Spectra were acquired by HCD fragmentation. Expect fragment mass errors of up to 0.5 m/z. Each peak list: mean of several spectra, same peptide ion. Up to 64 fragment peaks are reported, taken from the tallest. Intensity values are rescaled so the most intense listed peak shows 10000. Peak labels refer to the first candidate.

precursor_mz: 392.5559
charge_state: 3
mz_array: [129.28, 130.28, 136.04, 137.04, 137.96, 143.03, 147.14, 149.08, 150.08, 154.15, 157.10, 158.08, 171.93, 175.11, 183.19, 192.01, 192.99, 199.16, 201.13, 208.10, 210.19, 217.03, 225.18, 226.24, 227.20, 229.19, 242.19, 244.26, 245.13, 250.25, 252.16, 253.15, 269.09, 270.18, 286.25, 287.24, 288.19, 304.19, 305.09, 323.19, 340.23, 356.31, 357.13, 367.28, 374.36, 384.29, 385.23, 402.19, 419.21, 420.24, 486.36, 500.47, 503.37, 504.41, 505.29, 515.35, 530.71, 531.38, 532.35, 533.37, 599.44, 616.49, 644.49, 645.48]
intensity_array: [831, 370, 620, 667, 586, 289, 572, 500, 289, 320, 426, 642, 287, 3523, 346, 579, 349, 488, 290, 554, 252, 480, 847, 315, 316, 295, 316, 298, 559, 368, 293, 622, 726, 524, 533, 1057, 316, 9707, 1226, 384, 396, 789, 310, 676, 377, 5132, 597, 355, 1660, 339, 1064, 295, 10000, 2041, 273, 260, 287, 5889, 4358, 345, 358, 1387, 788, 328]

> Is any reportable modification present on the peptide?
None.

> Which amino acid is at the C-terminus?
Arginine, i.e. R.

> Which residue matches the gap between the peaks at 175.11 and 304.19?
With a residue mass of 129.04, glutamate (E) matches the gap of 129.08.

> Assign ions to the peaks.
129.28: a1, 175.11: y1, 286.25: y2-18, 287.24: y2-17, 304.19: y2, 356.31: a3, 367.28: b3-17, 384.29: b3, 385.23: b3 13C, 419.21: y3, 420.24: y3 13C, 531.38: b4, 616.49: a5, 644.49: b5

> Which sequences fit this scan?
RINFIIDER
Chance of being right: 99%